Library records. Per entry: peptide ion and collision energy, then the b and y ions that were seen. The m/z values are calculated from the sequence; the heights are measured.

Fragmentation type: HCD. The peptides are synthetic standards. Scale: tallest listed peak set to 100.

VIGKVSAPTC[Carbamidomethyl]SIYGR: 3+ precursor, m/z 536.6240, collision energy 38
175.119   25 y1
213.160   24 b2
232.140   20 y2
270.181   2 b3
376.737   1 b8²⁺
378.179   23 y6²⁺
395.204   75 y3
398.276   10 b4
477.229   7 y8²⁺
497.345   9 b5
508.288   40 y4
584.377   4 b6
595.320   100 y5
655.414   32 b7
698.356   2 y13²⁺
755.350   74 y6
853.514   3 b9
856.398   34 y7
953.451   49 y8
1024.488   11 y9
1111.520   31 y10
1210.589   12 y11

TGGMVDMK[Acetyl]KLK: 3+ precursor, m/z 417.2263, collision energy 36
147.113   39 y1
159.076   39 b2
216.098   46 b3
260.197   30 y2
279.702   1 y4²⁺
345.223   12 y5²⁺
347.138   8 b4
388.292   49 y3
402.736   12 y6²⁺
452.270   12 y7²⁺
517.790   3 y8²⁺
546.301   4 y9²⁺
558.397   48 y4
574.812   3 y10²⁺
689.438   50 y5
804.465   100 y6
903.533   38 y7
1034.574   1 y8

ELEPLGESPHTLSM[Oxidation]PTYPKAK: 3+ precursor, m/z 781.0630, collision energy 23
243.134   12 b2
372.177   11 b3
402.734   2 y7²⁺
443.298   3 y4
582.313   1 b5
743.890   5 y13²⁺
769.364   3 b14²⁺
787.406   13 y14²⁺
804.461   5 y7
851.927   5 y15²⁺
880.438   35 y16²⁺
936.980   8 y17²⁺
985.506   100 y18²⁺
1038.529   1 y9
1050.027   14 y19²⁺

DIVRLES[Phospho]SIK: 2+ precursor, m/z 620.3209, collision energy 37
147.113   100 y1
229.118   21 b2
260.197   16 y2
328.187   4 b3
347.229   6 y3
363.711   1 b6²⁺
484.288   20 b4
597.372   7 b5
726.414   18 b6

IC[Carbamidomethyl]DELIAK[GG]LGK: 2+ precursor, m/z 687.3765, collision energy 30
147.113   10 y1
204.134   21 y2
274.122   52 b2
317.218   26 y3
389.149   25 b3
518.192   59 b4
559.356   31 y4
630.393   91 y5
630.834   40 y10²⁺
743.477   70 y6
744.360   7 b6
856.561   40 y7
985.604   25 y8
1057.535   8 b8
1100.631   100 y9
1260.662   21 y10

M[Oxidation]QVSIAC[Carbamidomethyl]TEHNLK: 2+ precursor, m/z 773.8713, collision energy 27
147.113   4 y1
260.197   5 y2
276.101   72 b2
374.240   10 y3
375.170   85 b3
462.202   16 b4
511.299   16 y4
543.274   1 y9²⁺
575.286   4 b5
586.790   4 y10²⁺
636.324   10 y11²⁺
640.341   6 y5
644.276   5 b11²⁺
646.323   5 b6
700.354   1 y12²⁺
700.818   6 b12²⁺
741.389   12 y6
901.420   30 y7
972.457   74 y8
1085.541   25 y9
1172.573   100 y10
1271.641   41 y11
1287.546   2 b11
1399.700   1 y12
1400.630   3 b12